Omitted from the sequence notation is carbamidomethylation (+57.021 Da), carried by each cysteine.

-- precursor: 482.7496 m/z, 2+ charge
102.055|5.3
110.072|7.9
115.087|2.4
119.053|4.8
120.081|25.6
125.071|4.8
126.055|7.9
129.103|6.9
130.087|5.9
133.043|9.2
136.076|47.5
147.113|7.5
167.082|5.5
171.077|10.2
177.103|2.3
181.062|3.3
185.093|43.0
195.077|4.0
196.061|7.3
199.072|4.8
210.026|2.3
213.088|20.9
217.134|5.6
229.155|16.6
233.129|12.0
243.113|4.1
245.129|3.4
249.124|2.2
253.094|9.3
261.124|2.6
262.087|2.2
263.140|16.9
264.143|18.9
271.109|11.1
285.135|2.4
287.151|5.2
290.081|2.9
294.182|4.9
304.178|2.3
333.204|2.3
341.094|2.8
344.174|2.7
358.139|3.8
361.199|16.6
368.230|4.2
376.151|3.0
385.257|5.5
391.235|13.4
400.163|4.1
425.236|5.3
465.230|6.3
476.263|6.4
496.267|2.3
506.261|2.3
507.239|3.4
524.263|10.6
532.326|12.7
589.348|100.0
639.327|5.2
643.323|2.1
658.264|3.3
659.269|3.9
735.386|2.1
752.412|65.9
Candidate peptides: {"DPYGFRPL": "99%"}
Calculated monoisotopic mass: 963.4814 Da
Error: +3.3 ppm
Share of listed intensity explained: 62%
Bond coverage: 6 of 7
Precursor neutral mass: 963.485 Da
Residues whose order the peaks leave open: P7-L8
Fragment ions: 229.155: y2; 385.257: y3; 532.326: y4; 589.348: y5; 752.412: y6; 425.236: y7^2; 213.088: b2; 376.151: b3; 368.230: y3-NH3; 735.386: y6-NH3; 195.077: b2-H2O; 358.139: b3-H2O; 185.093: a2; 233.129: internal PY-CO; 261.124: internal PY; 304.178: internal FR; 361.199: internal GFR; 524.263: internal YGFR; 120.081: immonium F; 136.076: immonium Y

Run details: Species sampled: Arabidopsis thaliana. Anti-FLAG affinity purification of Pol V from T87 cells, anion exchange, filter-aided urea/IAA processing, trypsin digestion; C18 nanoLC 60 min gradient, Q Exactive data-dependent top 10 HCD. Experimental condition: strain: T87 cell line; material: cultured cells; genotype: stably expressing 3xFLAG-10xHis-NRPE1 and GFP; extract: anti-FLAG affinity purified Pol V complex; medium: JPL3 medium. The proteins were cleaved with trypsin. These are HCD spectra acquired on Q Exactive.